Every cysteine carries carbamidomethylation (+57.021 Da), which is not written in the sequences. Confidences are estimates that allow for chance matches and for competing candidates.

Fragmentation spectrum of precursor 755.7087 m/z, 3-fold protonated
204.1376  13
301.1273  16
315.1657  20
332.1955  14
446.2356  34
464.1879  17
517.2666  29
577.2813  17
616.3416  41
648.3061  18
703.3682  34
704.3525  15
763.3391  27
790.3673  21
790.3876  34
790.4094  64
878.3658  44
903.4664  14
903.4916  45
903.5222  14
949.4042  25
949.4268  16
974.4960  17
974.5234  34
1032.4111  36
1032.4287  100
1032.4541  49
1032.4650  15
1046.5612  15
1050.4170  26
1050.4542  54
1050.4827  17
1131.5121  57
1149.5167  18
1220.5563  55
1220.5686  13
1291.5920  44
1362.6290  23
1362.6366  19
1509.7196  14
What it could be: {"HYYLADDATVAAAISSVANQGK": 0.99}
Modifications: none
Chemical formula: C99H153N27O34
Calculated mass: 2264.1073 Da
Cleavages seen: 19 of 21
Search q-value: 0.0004
Precursor neutral mass: 2264.104 Da
Ion assignments: 204.1376 is y2 | 301.1273 is b2 | 315.1657 is y3-NH3 | 332.1955 is y3 | 446.2356 is y4 | 464.1879 is b3 | 517.2666 is y5 | 577.2813 is b4 | 616.3416 is y6 | 648.3061 is b5 | 703.3682 is y7 | 763.3391 is b6 | 790.4094 is y8 | 878.3658 is b7 | 903.4916 is y9 | 949.4042 is b8 | 974.4960 is y20-NH3^2 | 974.5234 is y10 | 1032.4541 is b9-H2O | 1050.4542 is b9 | 1131.5121 is b10-H2O | 1149.5167 is b10 | 1220.5563 is b11 | 1291.5920 is b12 | 1362.6290 is b13

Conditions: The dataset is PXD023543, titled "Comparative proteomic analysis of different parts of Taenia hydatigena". Derived from Taenia hydatigena. Proteins were subjected to digestion with trypsin. Tandem mass spectra were obtained on TripleTOF 5600.